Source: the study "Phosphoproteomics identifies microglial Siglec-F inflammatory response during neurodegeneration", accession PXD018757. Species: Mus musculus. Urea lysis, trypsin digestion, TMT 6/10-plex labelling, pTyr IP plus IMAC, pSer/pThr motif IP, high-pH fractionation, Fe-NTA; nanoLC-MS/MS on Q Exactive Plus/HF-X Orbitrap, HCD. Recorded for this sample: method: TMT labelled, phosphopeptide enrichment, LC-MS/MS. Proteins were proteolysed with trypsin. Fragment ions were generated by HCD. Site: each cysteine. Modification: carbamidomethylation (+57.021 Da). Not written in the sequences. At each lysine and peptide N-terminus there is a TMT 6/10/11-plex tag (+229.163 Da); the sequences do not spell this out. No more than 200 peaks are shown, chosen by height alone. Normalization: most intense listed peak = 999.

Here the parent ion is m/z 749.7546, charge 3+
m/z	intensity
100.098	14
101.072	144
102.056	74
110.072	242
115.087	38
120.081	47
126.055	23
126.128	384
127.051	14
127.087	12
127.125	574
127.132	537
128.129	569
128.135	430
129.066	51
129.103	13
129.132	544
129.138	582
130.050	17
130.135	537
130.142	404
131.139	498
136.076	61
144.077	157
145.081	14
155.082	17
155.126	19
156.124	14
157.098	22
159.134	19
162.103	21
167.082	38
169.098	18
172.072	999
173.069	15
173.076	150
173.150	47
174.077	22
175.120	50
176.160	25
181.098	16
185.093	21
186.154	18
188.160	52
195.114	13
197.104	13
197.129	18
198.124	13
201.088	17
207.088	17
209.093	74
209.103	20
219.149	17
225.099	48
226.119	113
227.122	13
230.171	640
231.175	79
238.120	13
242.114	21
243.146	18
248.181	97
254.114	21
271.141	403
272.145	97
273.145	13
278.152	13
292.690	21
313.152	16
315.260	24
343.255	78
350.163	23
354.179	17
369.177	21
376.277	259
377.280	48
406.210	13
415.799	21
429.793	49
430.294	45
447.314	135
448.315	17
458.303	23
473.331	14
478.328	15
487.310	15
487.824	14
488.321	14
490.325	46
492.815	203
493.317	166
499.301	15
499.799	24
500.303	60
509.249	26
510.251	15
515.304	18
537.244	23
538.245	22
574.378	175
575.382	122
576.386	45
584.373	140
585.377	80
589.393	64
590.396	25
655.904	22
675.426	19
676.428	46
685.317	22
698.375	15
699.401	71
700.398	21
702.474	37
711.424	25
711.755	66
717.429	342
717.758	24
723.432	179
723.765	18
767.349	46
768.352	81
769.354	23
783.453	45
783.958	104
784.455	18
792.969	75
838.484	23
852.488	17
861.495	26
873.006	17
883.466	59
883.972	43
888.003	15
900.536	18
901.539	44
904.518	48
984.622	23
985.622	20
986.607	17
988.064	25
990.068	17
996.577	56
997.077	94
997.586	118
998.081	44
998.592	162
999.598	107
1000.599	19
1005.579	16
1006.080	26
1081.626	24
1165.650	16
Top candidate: LFVIRGS[+79.9663]PQQIDHAK
Certainty: 99%
Bond coverage: 11 of 14
Source protein: Far upstream element-binding protein 2 (Khsrp, Q3U0V1)
Location: 475-489
Organism: Mus musculus
Residues whose order the peaks leave open: P8-I11
Assignments: 101.072 [Q immonium]; 110.072 [H immonium]; 120.081 [F immonium]; 126.128 [tag reporter]; 127.125 [tag reporter]; 127.132 [tag reporter]; 128.129 [tag reporter]; 128.135 [tag reporter]; 129.132 [tag reporter]; 129.138 [tag reporter]; 130.135 [tag reporter]; 130.142 [tag reporter]; 131.139 [tag reporter]; 230.171 [tag ion]; 231.175 [tag ion isotope]; 292.690 [y3²⁺]; 315.260 [a1]; 343.255 [b1]; 354.179 [internal PQQ]; 376.277 [y1]; 377.280 [y1 isotope]; 429.793 [b5²⁺]; 430.294 [b5²⁺ isotope]; 447.314 [y2]; 448.315 [y2 isotope]; 458.303 [b6²⁺]; 490.325 [b2]; 492.815 [b7-H3PO4²⁺]; 493.317 [b7-H3PO4²⁺ isotope]; 584.373 [y3]; 585.377 [y3 isotope]; 589.393 [b3]; 590.396 [b3 isotope]; 699.401 [y4]; 700.398 [y4 isotope]; 702.474 [b4]; 783.453 [b12-H3PO4²⁺]; 984.622 [b7-H3PO4]; 985.622 [b7-H3PO4 isotope]; 1165.650 [y8]